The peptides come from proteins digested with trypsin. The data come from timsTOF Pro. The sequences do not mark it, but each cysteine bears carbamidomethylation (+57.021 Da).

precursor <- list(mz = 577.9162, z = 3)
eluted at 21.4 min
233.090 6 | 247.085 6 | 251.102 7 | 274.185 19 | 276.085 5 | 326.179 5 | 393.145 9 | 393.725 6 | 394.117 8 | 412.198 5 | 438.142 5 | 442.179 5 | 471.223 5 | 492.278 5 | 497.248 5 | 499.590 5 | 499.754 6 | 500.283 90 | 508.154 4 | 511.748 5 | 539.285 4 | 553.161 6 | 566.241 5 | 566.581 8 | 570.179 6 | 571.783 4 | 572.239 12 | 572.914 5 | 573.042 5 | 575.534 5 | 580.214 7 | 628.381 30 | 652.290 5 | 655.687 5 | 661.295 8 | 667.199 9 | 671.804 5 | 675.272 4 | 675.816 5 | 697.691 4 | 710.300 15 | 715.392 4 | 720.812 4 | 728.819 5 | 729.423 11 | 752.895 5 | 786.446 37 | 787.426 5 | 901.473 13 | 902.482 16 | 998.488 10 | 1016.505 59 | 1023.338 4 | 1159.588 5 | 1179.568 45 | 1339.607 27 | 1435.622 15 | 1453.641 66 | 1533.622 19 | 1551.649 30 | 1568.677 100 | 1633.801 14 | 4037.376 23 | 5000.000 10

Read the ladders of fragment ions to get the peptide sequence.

With a charge of 3+, the precursor at m/z 577.9162 amounts to 1730.727 Da as a neutral molecule.

y series read C-terminus first; origin at water plus a proton (19.018):
y2 274.185: +255.167 = a gap that may be R + V (this step gives no order)
y4 500.283: +226.098 = a gap that may be E + P (this step gives no order)
y5 628.381: +128.098 = K
y6 729.423: +101.042 = T
y7 786.446: +57.023 = G
y8 901.473: +115.027 = D
y9 1016.505: +115.032 = D
y10 1179.568: +163.063 = Y
y11 1339.607: +160.039 = C(+57.02)
y12 1453.641: +114.034 = N
y13 1568.677: +115.036 = D
The whole peptide (MH+) lies 163.06 above the last y ion, matching Y

b-ion ladder, read starting at the N-terminus, from a single proton (1.007):
b(n) 393.145: +392.138 = a stretch that the mass alone does not identify
b(n) 553.161: +160.016 = C(+57.02)

Sequence with mass gaps: YDNCYDDGTK<226.098><255.167>.

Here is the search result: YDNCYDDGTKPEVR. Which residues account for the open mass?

- PE: calculated 226.095, observed 226.098
- VR: calculated 255.170, observed 255.167
Calculated mass 1730.721 Da; observed 1730.727 Da.

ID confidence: 99%
Peak assignments:
251.10: a2
274.19: y2
393.15: b3
393.73: y7++
438.14: internal NCY
499.75: y9-H2O++
500.28: y4
553.16: b4
572.24: precursor-NH3+++
628.38: y5
661.30: y11-H2O++
729.42: y6
786.45: y7
901.47: y8
998.49: y9-H2O
1016.51: y9
1179.57: y10
1339.61: y11
1435.62: y12-H2O
1453.64: y12
1551.65: y13-NH3
1568.68: y13